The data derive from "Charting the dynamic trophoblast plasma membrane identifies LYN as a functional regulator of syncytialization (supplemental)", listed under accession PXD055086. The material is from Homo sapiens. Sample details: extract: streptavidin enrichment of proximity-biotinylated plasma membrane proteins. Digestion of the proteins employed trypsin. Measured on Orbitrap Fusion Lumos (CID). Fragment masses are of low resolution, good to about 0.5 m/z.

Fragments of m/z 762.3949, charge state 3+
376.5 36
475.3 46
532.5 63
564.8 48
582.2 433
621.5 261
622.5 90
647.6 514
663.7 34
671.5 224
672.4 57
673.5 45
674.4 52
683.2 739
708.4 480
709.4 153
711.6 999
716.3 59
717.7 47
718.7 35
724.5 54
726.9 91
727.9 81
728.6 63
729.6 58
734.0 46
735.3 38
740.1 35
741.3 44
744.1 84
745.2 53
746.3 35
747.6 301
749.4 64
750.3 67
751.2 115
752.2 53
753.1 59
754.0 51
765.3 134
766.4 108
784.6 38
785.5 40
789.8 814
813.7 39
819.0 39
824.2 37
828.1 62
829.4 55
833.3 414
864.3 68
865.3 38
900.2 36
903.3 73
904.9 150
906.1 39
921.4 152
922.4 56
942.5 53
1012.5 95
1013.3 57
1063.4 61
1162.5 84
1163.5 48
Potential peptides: {"(tmt)-EILDEAYVMAGVGSPYVSR": "99%"}
Intensity explained: 61%; Cleavages seen: 10 of 18; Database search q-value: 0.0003; Protein: Receptor tyrosine-protein kinase erbB-2 (ERBB2, P04626); Organism: Homo sapiens; Neutral mass: 2284.163 Da; Residues whose order the peaks leave open: E1-E5, A6-Y7, P15-V17, S18-R19
Identified fragments:
y5+: 621.5
y6+: 708.4
y7+: 765.3
y8+: 864.3
y9+: 921.4
b5+: 829.4
b7+: 1063.4
b8+: 1162.5
b9++: 647.6
b10++: 683.2
b11++: 711.6
b13++: 789.8
b14++: 833.3
b17++: 1012.5
y5+ isotope: 622.5
y6+ isotope: 709.4
y8+ isotope: 865.3
y9+ isotope: 922.4
b8+ isotope: 1163.5